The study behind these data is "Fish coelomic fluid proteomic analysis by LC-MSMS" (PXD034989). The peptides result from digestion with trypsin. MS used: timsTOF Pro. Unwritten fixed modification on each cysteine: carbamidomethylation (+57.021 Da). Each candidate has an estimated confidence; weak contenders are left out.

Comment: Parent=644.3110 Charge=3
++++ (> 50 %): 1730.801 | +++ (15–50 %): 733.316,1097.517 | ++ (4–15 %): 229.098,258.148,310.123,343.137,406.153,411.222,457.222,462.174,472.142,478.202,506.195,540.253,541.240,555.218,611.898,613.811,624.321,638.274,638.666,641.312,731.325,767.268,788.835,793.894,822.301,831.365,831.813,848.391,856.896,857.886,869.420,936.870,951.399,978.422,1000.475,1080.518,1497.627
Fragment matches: 411.222 y3; 641.312 y5; 869.420 y7; 1000.475 y8; 1097.517 y9; 1730.801 y15; 258.148 b3; 540.253 y9-H2O²⁺; 856.896 y15-H2O²⁺; 457.222 b9-H2O²⁺; 229.098 internal PM; 343.137 internal GGNN
Proposed peptide: SIGGNNYKPMDITETYK
Estimated probability: 0.90
Also possible: -
Monoisotopic mass: 1929.9142 Da; Precursor mass error: -1.6 ppm; Residues whose order the peaks leave open: S1-I2, G4-K8, D11-I12, T13-E14, T15-K17